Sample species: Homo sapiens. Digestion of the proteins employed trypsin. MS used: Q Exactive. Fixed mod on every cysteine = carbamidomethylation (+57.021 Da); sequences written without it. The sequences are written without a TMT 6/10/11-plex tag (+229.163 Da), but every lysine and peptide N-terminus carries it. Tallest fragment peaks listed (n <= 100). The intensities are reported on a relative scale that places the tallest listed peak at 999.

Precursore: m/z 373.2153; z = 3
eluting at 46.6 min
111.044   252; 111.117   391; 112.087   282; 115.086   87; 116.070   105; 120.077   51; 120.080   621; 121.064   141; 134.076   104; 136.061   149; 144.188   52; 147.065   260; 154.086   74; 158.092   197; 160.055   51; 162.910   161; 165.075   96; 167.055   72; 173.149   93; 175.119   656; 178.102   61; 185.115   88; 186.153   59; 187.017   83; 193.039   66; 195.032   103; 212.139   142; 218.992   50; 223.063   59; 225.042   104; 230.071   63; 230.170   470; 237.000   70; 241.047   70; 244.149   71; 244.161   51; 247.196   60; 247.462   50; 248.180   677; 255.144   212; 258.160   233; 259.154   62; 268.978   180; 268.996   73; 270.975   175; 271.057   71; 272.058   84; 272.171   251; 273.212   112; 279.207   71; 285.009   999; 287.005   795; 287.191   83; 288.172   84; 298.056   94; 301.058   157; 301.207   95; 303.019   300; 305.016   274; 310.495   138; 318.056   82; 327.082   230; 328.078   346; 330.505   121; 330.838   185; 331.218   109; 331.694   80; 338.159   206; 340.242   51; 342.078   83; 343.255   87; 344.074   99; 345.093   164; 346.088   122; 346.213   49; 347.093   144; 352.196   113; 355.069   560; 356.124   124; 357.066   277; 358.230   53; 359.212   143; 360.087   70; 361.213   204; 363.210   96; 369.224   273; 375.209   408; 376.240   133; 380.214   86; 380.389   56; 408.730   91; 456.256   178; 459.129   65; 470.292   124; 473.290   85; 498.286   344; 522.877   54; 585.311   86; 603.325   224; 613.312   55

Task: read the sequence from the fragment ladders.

From precursor m/z 373.2153 and charge 3+, the neutral mass comes to 1116.624 Da.

y ladder from the C-terminus, baseline water + proton = 19.018:
y1 175.119: +156.101 = R
y2 272.171: +97.052 = P
y3 369.224: +97.053 = P
y4 456.256: +87.032 = S
y5 603.325: +147.069 = F
Last y ion to whole peptide (MH+): 514.31 = perhaps E + R, or V + W, after taking off the terminal +229.16 (order unknown)

Partial sequence: {514.31}FSPPR.

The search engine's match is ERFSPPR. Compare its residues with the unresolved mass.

(tmt)-ER accounts for the 514.31 gap (calc. 514.307).
Total: 1116.624 Da calculated, 1116.624 Da from the precursor.

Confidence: very high
Ion assignments:
112.087: Imm-R-NH3
120.080: Imm-F
158.092: y1-NH3
175.119: y1
185.115: y3²⁺
230.170: cleaved tag
255.144: y2-NH3
258.160: b2²⁺
272.171: y2
331.218: a1
331.694: b3²⁺
352.196: y3-NH3
359.212: b1
369.224: y3
375.209: b4²⁺
380.214: y6²⁺
456.256: y4
498.286: b2-NH3
585.311: y5-H2O
603.325: y5